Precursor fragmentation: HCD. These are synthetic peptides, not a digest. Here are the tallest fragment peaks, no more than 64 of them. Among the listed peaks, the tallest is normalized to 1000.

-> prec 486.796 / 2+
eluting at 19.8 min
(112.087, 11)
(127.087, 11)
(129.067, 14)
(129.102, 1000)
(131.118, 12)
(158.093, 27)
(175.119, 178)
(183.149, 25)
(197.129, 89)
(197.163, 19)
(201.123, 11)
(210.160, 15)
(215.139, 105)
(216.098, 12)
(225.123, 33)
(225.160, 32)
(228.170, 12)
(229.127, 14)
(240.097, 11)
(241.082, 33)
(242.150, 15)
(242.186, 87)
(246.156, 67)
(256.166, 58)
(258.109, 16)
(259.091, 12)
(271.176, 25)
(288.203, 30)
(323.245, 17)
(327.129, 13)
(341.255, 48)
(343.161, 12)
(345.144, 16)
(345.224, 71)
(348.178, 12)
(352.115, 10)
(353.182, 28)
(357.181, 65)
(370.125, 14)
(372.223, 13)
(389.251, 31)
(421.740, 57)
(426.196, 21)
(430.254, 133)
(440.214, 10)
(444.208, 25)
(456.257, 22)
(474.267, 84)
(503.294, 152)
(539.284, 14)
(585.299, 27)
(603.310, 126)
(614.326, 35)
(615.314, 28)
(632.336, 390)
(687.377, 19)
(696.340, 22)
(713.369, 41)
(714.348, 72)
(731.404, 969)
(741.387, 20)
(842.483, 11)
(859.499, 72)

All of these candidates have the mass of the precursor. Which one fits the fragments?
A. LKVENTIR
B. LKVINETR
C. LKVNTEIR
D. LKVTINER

Option A, LKVENTIR. The counts of b and y ions that match are 10 for A, 7 for B, 8 for C and 7 for D.

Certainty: 0.99
Fragment matches: 175.119: y1+, 288.203: y2+, 389.251: y3+, 503.294: y4+, 632.336: y5+, 731.404: y6+, 859.499: y7+, 430.254: y7++, 242.186: b2+, 341.255: b3+, 158.093: y1-NH3+, 271.176: y2-NH3+, 372.223: y3-NH3+, 614.326: y5-H2O+, 615.314: y5-NH3+, 421.740: y7-NH3++, 225.160: b2-NH3+, 323.245: b3-H2O+, 197.129: internal TI-H2O, 215.139: internal TI, 216.098: internal NT, 228.170: internal KV, 343.161: internal VEN, 444.208: internal VENT, 112.087: imm. R-NH3